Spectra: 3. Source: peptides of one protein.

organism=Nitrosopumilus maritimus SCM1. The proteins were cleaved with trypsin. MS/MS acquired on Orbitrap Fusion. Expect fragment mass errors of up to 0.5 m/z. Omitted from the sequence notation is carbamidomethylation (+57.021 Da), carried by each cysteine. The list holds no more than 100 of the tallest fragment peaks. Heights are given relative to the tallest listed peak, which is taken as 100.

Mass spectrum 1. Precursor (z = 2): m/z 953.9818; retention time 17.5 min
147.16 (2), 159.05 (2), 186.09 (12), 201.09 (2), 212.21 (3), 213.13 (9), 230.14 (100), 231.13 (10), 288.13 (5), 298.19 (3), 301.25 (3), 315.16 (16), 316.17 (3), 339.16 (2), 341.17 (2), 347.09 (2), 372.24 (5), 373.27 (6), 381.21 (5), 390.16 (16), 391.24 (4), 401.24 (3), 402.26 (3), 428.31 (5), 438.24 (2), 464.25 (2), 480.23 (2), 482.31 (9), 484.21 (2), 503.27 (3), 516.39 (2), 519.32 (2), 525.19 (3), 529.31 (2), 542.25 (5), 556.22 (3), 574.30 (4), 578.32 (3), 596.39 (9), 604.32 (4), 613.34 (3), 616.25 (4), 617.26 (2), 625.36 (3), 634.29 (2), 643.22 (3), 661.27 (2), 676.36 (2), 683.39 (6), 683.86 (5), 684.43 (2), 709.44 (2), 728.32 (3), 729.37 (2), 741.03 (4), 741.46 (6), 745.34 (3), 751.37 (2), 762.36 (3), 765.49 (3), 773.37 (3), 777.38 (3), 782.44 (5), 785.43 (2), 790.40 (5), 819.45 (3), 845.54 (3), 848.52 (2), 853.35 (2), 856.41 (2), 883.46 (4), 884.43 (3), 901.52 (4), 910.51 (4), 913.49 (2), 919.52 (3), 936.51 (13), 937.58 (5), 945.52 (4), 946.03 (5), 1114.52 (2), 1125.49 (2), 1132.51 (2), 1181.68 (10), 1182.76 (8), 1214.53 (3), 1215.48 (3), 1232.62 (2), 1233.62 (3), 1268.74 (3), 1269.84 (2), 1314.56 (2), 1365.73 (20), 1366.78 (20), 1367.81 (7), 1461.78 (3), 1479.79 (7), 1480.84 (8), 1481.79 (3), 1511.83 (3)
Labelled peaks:
m/z 147.16: y1 +K
m/z 390.16: y3 +QD
m/z 503.27: y4 +I
m/z 604.32: y5 +T
m/z 741.46: y6 +H
m/z 1181.68: y10
m/z 1268.74: y11 +S
m/z 1365.73: y12 +P
m/z 683.39: y12^2
m/z 1479.79: y13 +N
m/z 186.09: b2 +NA
m/z 315.16: b3 +E
m/z 428.31: b4 +I
m/z 542.25: b5 +N
m/z 372.24: y3-H2O
m/z 373.27: y3-NH3
m/z 1461.78: y13-H2O
m/z 298.19: b3-NH3
m/z 525.19: b5-NH3
m/z 709.44: b7-NH3
m/z 391.24: y3 M+1
m/z 1182.76: y10 M+1
m/z 1269.84: y11 M+1
m/z 1366.78: y12 M+1
m/z 1480.84: y13 M+1
First choice: NAEINPSPETLHTIQDK
Probability correct: 99%

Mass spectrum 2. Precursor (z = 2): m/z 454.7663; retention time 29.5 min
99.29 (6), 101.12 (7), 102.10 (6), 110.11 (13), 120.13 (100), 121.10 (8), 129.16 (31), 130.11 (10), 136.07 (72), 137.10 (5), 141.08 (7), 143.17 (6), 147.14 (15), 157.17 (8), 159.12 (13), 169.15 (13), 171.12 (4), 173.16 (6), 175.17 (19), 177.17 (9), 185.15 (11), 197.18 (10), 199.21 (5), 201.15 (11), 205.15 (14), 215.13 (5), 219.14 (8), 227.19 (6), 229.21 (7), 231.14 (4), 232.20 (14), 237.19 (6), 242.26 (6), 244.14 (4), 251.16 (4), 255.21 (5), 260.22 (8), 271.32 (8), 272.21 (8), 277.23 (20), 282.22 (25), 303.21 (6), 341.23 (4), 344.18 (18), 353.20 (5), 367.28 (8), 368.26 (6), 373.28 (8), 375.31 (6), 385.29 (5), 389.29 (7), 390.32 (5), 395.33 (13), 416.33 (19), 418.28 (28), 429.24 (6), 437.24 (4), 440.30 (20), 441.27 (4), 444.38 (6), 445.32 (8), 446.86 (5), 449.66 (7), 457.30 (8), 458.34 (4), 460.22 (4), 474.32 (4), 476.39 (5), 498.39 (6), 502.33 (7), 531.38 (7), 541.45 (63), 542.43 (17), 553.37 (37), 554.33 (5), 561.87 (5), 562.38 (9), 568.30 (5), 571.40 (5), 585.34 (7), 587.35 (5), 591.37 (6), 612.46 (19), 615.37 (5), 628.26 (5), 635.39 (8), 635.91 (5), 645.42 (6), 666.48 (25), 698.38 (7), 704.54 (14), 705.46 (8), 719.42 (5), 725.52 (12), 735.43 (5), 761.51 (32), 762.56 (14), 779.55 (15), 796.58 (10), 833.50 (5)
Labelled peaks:
m/z 147.14: y1 +K
m/z 260.22: y2 +L
m/z 373.28: y3 +L
m/z 444.38: y4 +A
m/z 541.45: y5 +P
m/z 271.32: y5^2
m/z 704.54: y6 +Y
m/z 761.51: y7 +G
m/z 205.15: b2 +FG
m/z 368.26: b3 +Y
m/z 129.16: y1-H2O
m/z 242.26: y2-H2O
m/z 177.17: a2
m/z 136.07: imm. Y
m/z 542.43: y5 M+1
m/z 705.46: y6 M+1
First choice: FGYPALLK
Probability correct: 99%

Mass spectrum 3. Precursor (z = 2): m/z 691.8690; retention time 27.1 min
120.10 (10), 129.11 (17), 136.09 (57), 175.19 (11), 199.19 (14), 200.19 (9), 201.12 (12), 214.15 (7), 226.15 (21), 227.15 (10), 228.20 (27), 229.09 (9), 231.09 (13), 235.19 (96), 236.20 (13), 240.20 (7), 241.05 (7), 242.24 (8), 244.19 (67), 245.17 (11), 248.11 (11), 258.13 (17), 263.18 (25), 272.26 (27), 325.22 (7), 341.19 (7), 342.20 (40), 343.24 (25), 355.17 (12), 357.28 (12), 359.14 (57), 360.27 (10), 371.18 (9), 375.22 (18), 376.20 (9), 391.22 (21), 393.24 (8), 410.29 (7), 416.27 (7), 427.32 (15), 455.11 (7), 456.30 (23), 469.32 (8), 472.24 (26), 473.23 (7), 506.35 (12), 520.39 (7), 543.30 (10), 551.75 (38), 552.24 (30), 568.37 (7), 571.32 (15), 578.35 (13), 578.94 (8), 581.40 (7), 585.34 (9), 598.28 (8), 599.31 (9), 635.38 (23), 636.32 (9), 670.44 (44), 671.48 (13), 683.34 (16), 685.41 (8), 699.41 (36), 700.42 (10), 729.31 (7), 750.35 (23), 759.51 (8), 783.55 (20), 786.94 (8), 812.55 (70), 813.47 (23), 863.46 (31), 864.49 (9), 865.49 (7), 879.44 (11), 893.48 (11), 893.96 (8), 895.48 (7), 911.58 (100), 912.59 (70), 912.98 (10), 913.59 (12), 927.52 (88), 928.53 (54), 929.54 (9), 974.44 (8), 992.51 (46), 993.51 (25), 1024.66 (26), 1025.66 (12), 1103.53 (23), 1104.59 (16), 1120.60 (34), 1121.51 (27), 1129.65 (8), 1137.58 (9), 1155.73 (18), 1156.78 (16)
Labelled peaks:
m/z 175.19: y1 +R
m/z 272.26: y2 +P
m/z 343.24: y3 +A
m/z 456.30: y4 +I
m/z 585.34: y5 +E
m/z 699.41: y6 +N
m/z 812.55: y7 +I
m/z 911.58: y8 +V
m/z 1024.66: y9 +I
m/z 231.09: b2 +DD
m/z 359.14: b3 +Q
m/z 472.24: b4 +I
m/z 571.32: b5 +V
m/z 927.52: b8 +INE
m/z 325.22: y3-H2O
m/z 568.37: y5-NH3
m/z 341.19: b3-H2O
m/z 342.20: b3-NH3
m/z 455.11: b4-NH3
m/z 543.30: a5
m/z 360.27: b3 M+1
m/z 473.23: b4 M+1
m/z 700.42: y6 M+1
m/z 813.47: y7 M+1
m/z 912.59: y8 M+1
m/z 928.53: b8 M+1
m/z 1025.66: y9 M+1
First choice: DDQIVINEIAPR
Probability correct: 99%

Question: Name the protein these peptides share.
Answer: N5-carboxyaminoimidazole ribonucleotide synthase (purK, A9A5N1).

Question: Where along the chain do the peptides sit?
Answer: NAEINPSPETLHTIQDK (88-104), FGYPALLK (137-144), DDQIVINEIAPR (258-269).

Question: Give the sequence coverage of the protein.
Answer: Out of 380 residues, 37; that is 10%.